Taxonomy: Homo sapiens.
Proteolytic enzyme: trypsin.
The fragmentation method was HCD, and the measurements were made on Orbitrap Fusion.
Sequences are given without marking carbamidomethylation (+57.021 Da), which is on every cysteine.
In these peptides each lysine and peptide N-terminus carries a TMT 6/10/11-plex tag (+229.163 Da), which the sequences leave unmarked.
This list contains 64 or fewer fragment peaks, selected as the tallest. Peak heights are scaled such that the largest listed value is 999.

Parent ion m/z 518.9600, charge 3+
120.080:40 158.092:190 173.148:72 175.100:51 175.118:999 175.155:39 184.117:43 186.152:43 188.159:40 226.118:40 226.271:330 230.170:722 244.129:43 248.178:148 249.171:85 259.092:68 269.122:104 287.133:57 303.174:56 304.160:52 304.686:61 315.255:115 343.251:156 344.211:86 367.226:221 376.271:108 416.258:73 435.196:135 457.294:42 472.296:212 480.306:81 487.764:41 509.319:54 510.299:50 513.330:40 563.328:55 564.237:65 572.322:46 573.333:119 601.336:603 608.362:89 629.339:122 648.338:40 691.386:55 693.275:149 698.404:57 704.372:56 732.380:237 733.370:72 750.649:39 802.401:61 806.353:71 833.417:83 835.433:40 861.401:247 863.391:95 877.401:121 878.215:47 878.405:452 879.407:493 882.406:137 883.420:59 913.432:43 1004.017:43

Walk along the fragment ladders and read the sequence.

The 3+ precursor at m/z 518.9600 corresponds to a neutral mass of 1553.858 Da.

y ladder, read from the C-terminal end, beginning with water plus a proton (19.018):
y1 175.118: +156.100 = R
y2 303.174: +128.056 = Q
y3 416.258: +113.084 = L/I
y4 563.328: +147.070 = F
y5 691.386: +128.058 = Q
Between the last y ion and the whole peptide (MH+): 863.48 = an unresolved gap

b ions in order from the N-terminus, measured from a proton (1.007):
b1 367.226: +366.219 = H with the terminal +229.16
b2 480.306: +113.080 = L/I
b3 608.362: +128.056 = Q

From b 608.362, y 691.386 and the neutral mass: 256.12 = a gap consistent with Q + Q

What the steps support is HLQ[256.12 Da]QFLQR; they leave the rest open. L stands for leucine or isoleucine, which have the same mass.

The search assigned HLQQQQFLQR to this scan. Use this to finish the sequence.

The gap of 256.12 is QQ, calculated 256.117.
Its calculated mass is 1553.863 Da, and the precursor gives 1553.858.

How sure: 99%
Identified fragments: 120.080 is imm(F), 158.092 is y1-NH3, 175.118 is y1, 184.117 is b1²⁺, 230.170 is intact tag, 303.174 is y2, 304.686 is b3²⁺, 367.226 is b1, 416.258 is y3, 480.306 is b2, 487.764 is b6-H2O²⁺, 563.328 is y4, 608.362 is b3, 691.386 is y5, 802.401 is y6-NH3